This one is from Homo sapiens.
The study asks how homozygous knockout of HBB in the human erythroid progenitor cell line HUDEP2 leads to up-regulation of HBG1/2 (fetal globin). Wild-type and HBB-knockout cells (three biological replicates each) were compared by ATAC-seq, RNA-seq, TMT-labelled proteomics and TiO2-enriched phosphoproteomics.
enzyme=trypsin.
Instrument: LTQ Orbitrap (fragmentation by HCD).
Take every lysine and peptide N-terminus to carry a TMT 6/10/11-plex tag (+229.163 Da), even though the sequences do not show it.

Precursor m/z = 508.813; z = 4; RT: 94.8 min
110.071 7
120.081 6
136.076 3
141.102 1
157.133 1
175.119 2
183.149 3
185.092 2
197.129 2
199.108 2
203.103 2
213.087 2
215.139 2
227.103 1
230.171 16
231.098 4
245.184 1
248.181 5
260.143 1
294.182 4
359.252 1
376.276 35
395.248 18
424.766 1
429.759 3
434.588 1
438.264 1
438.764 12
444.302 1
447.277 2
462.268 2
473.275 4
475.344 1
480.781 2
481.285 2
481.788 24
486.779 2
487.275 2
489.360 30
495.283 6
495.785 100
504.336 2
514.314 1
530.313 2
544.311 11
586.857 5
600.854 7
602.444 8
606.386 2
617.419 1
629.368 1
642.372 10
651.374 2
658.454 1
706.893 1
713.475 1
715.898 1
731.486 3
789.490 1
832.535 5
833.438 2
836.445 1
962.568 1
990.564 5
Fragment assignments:
m/z 495.79: b5 2+
m/z 376.28: y1
m/z 489.36: y2
m/z 395.25: b3 2+
m/z 230.17: tag ion
m/z 438.76: b4 2+
m/z 544.31: b6 2+
m/z 642.37: b8-H2O 2+
m/z 602.44: y3
m/z 600.85: b7 2+
m/z 990.56: b5
m/z 832.54: y5
m/z 231.10: int. TE
m/z 731.49: y4
m/z 429.76: b4-H2O 2+
m/z 487.28: b5-NH3 2+
m/z 213.09: int. TE-H2O
m/z 486.78: b5-H2O 2+
m/z 651.37: b8 2+
m/z 215.14: int. LT
m/z 203.10: int. TE-CO
m/z 197.13: int. LT-H2O
m/z 359.25: y1-NH3
m/z 706.89: b9-H2O 2+
m/z 715.90: b9 2+
m/z 789.49: b3
m/z 962.57: a5
m/z 713.48: y4-H2O
m/z 245.18: y2 2+
Interpretation: KSDSNPLTEILK, probability 0.99
Formula: C82[13C]12H161N18[15N]3O27
Cleavages seen: 9 of 11
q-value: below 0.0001
Protein match: Splicing factor 45 (RBM17, Q96I25)
Organism: Homo sapiens
Measured neutral mass: 2031.223 Da